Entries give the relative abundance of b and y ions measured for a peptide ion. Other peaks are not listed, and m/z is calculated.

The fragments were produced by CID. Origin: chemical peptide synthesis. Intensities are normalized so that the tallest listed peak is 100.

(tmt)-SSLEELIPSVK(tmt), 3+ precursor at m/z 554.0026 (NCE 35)
330.218[94] y4 2+
376.276[18] y1
386.760[3] y5 2+
475.344[8] y2
562.376[5] y3
572.345[2] y8 2+
659.429[100] y4
775.404[4] b5
888.488[20] b6
1001.572[34] b7

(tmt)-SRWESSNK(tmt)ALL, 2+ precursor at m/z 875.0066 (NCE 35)
317.202[2] b1
473.303[8] b2
659.383[5] b3
673.481[11] y4
716.909[9] y10 2+
717.399[58] b8 2+
752.917[83] b9 2+
787.524[23] y5
788.425[49] b4
809.459[100] b10 2+
961.588[37] y7
962.489[16] b6
1076.532[7] b7
1090.631[6] y8
1276.710[17] y9
1432.811[1] y10
1433.790[1] b8

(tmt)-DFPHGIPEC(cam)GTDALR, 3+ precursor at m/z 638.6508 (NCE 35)
288.203[1] y2
345.197[5] b1
359.240[19] y3
363.692[23] b4 2+
392.203[100] b5 2+
448.745[38] b6 2+
474.267[1] y4
492.266[11] b2
497.271[1] b7 2+
509.735[48] y9 2+
561.793[3] b8 2+
566.277[2] y10 2+
575.315[2] y5
589.318[13] b3
594.788[4] y11 2+
632.336[4] y6
663.317[3] y12 2+
726.377[6] b4
778.356[6] b12 2+
783.399[6] b5
785.378[3] y14 2+
792.367[10] y7
813.875[4] b13 2+
870.417[3] b14 2+
896.483[24] b6
921.409[4] y8
1018.462[64] y9
1131.546[1] y10
1188.568[3] y11